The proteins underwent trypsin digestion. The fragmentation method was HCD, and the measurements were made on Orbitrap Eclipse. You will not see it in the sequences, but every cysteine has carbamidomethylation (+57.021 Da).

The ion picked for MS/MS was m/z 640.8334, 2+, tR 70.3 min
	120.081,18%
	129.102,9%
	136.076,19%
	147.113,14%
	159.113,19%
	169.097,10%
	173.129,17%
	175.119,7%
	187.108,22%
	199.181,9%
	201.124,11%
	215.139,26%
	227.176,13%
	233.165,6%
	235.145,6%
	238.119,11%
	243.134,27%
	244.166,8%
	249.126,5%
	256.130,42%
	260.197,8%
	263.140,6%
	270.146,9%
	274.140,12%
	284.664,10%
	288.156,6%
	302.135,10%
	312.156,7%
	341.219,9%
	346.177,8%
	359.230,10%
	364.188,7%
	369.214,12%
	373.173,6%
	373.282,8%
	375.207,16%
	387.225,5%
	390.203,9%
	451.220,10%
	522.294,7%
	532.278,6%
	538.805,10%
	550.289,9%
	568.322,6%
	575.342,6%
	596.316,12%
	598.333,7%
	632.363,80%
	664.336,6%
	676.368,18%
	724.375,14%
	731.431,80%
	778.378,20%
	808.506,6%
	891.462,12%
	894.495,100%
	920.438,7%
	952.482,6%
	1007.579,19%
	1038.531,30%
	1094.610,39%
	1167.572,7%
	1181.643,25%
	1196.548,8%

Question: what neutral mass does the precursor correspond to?
The expression (m/z − 1.00728) × 2 evaluates to 1279.652 Da.

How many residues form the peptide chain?
11 residues in total.

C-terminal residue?
K (lysine).

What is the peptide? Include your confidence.
IEFLNEASVMK
Probability: 0.99

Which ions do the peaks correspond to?
| m/z | ion |
|---|---|
| 120.081 | imm(F) |
| 129.102 | y1-H2O |
| 147.113 | y1 |
| 215.139 | a2 |
| 243.134 | b2 |
| 390.203 | b3 |
| 664.336 | y6 |
| 778.378 | y7 |
| 891.462 | y8 |
| 1038.531 | y9 |
| 1167.572 | y10 |
Probably mixed in: VSSLYVGSDLLK (2+, m/z 640.86): b2 187.108, y2 260.197, b3 274.140, y3 373.282, b4 387.225, b5 550.289, y5 575.342, y6 632.363, y7 731.431, y8 894.495, y9 1007.579, y10 1094.610, y11 1181.643